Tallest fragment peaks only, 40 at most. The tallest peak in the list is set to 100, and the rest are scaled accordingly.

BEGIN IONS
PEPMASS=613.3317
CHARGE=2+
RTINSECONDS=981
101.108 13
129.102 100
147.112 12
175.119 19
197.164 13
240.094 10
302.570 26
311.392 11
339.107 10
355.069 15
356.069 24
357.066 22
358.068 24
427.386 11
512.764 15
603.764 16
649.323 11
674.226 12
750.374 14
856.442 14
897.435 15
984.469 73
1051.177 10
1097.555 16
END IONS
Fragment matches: 175.119 [y1 +R]; 649.323 [y7]; 750.374 [y8 +T]; 897.435 [y9 +F]; 984.469 [y10 +S]; 1097.555 [y11 +I]; 101.108 [a1]
Sequence: KISFTGSTATGR 90% / KLSFTGSTATGR 5%
I/L variants: identical fragment masses.
Formula: C52H88N16O18 | Theoretical neutral mass: 1224.6463 Da | Precursor error: +2.1 ppm | Matched intensity: 32% | Bonds covered: 6 of 11

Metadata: The sample was sourced from Aspergillus brasiliensis CBS 101740. Recorded for this sample: strain: CBS 101740; material: conidia; treatment: pulsed light; dose: 1.24 J/cm2. Proteolysis was carried out with trypsin. The instrument in this experiment was Q Exactive HF.